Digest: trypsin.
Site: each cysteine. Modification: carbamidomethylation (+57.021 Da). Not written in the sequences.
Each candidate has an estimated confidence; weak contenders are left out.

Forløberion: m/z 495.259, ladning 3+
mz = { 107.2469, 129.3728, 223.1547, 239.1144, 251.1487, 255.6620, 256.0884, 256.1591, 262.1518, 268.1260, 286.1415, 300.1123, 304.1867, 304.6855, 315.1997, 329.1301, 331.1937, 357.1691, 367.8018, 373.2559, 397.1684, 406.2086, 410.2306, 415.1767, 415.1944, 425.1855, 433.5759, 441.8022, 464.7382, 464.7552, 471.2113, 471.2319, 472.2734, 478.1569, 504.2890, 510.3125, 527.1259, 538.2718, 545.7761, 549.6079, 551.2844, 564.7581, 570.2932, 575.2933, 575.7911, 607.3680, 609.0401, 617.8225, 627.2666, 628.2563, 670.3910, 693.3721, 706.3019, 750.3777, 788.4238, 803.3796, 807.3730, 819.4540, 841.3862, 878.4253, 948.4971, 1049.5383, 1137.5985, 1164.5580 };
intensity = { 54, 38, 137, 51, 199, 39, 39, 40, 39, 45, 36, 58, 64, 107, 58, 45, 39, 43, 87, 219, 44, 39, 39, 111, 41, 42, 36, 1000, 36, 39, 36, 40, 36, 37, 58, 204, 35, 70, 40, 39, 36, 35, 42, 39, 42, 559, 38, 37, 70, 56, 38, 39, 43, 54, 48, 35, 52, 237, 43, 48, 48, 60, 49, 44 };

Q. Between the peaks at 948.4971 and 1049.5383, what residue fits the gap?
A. The spacing comes out at 101.0412. That corresponds to threonine (T), residue mass 101.0477.

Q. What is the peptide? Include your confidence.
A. HLPSTEPDPHVVR
Confidence: very strong, 99%
Also possible: none close

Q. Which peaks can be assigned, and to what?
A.
y3+ +VVR: 373.2559
y4+ +H: 510.3125
y4++: 255.6620
y5+ +P: 607.3680
y5++: 304.1867
y7+ +PD: 819.4540
y7++: 410.2306
y8+ +E: 948.4971
y9+ +T: 1049.5383
b2+ +HL: 251.1487
a2+: 223.1547
int(PST): 286.1415
int(PSTEPD): 627.2666

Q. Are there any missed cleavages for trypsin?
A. No missed cleavages.

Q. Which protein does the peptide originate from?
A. Heterogeneous nuclear ribonucleoprotein U-like protein 1 (HNRNPUL1, Q9BUJ2), residues 271 to 283.

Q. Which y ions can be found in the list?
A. y3, y4, y5, y7, y8 and y9.